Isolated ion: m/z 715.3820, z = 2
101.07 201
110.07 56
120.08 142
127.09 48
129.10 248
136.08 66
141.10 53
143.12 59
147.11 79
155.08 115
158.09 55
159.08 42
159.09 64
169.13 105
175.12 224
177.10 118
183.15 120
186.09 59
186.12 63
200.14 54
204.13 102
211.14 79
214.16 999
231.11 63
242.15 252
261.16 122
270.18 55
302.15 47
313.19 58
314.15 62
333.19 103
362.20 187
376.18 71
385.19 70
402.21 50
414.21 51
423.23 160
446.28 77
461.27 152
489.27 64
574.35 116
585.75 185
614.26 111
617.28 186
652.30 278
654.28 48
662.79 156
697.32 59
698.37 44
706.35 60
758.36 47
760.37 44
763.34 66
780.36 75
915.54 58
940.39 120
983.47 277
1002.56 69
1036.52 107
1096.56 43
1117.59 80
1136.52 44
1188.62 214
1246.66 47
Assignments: a1+ at 101.07; y1-H2O+ at 129.10; y1+ at 147.11; y2-H2O+ at 186.12; y2+ at 204.13; a2+ at 214.16; b2+ at 242.15; y3+ at 261.16; b3+ at 313.19; y4+ at 362.20; y5+ at 461.27; y6+ at 574.35; y11+ at 1002.56; y12+ at 1117.59; y13+ at 1188.62
Peptide candidates:
1. (+57.02)-AIADSGANVIVTGGK: 0.70
2. something else: 0.30
Neutral mass: 1428.749 Da

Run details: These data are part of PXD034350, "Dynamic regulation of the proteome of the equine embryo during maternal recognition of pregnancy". Source species: Equus caballus. Experimental condition: material: embryo (conceptus). Enzymatic digestion was performed using trypsin. Peptides were fragmented with HCD and the spectra were recorded on Q Exactive HF.